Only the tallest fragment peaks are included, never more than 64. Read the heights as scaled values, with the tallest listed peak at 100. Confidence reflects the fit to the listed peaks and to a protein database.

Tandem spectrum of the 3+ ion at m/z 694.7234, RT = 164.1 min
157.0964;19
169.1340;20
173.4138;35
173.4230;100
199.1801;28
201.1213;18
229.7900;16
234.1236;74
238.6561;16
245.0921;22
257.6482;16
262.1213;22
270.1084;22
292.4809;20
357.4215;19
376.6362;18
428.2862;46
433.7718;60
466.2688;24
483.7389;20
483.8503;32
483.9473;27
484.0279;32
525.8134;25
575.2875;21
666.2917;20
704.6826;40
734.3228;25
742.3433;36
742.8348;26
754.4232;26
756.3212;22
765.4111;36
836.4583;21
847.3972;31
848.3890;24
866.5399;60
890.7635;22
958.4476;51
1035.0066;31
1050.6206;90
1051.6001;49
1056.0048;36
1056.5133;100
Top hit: LLDAVIEFMPSPLDIPAIK
Reliability: low
Runners-up: none close
Neutral mass: 2081.148 Da
Assigned peaks:
- y4, 428.2862
- y8, 866.5399
- y8(2+), 433.7718
- y10, 1050.6206
- y10(2+), 525.8134
- a2, 199.1801

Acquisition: The peptides come from proteins digested with trypsin. For these measurements the instrument was Orbitrap Fusion.